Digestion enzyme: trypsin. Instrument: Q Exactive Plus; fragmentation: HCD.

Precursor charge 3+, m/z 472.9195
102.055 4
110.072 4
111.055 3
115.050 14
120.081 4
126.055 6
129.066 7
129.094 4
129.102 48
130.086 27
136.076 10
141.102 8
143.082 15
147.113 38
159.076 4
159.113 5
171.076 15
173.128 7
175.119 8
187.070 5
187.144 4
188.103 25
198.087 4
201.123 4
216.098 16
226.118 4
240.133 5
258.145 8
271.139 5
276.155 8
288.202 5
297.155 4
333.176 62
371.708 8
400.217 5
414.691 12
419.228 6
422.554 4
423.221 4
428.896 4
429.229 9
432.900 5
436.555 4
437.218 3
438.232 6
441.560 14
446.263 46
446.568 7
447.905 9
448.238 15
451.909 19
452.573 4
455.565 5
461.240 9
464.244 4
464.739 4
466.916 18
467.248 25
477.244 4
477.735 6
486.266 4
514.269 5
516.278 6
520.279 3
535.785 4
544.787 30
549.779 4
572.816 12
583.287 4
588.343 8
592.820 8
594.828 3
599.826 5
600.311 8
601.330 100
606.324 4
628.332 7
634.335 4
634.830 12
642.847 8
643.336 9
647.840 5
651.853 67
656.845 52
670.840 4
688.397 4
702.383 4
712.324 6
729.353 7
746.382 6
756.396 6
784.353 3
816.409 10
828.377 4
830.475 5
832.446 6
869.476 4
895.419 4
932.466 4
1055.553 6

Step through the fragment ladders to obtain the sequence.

The 3+ precursor ion, m/z 472.9195, has neutral mass 1415.737 Da.

y-ion series, C-terminus onward, starting at 19.018 (water plus a proton):
y1 147.113: +128.095 = K
y2 276.155: +129.042 = E
y3 333.176: +57.021 = G
y4 446.263: +113.087 = L/I
y 688.397: +242.134 = a mass that would fit E + L/I, or K + N
y 932.466: +244.069 = a mass that would fit D + E, or M(+15.99) + P
Intact peptide (MH+) less the final y ion: 484.28 = a gap that this step does not resolve

b-ion series, N-terminus onward, starting at 1.007 (a proton):
b2 216.098: +215.091 = a mass that would fit N + T, or Q + S
b 600.311: +384.213 = a gap that this step does not resolve
b 729.353: +129.042 = E

From b 216.098, y 932.466 and the neutral mass: 269.19 = a mass that would fit L/I + R
From b 600.311, y 932.466 and the neutral mass: 115.03 = D

So far the sequence reads [215.091 Da][269.19 Da]DE[242.134 Da]LGEK, with masses in place of the unread parts. Each L may be isoleucine.

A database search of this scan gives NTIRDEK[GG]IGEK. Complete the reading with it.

Gap 215.091 -> NT (215.091)
Gap 269.19 -> IR (269.185)
Gap 242.134 -> K[GG] (242.138)
Peptide mass: 1415.737 Da (calculated).

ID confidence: 99%
Peak identities: [(102.055, "imm. E"), (129.102, "y1-H2O"), (130.086, "y1-NH3"), (147.113, "y1"), (159.076, "GE-CO internal"), (187.070, "GE internal"), (188.103, "a2"), (198.087, "b2-H2O"), (216.098, "b2"), (258.145, "y2-H2O"), (276.155, "y2"), (333.176, "y3"), (400.217, "y6-H2O++"), (446.263, "y4"), (466.916, "precursor-H2O+++"), (467.248, "precursor-NH3+++"), (477.244, "b7-H2O++"), (477.735, "b7-NH3++"), (486.266, "TIRD internal"), (535.785, "y8-H2O++"), (544.787, "y8++"), (583.287, "b5-NH3"), (592.820, "y9-NH3++"), (600.311, "b5"), (601.330, "y9++"), (642.847, "y10-H2O++"), (643.336, "y10-NH3++"), (651.853, "y10++"), (688.397, "y5"), (712.324, "b6-NH3"), (729.353, "b6"), (932.466, "y7")]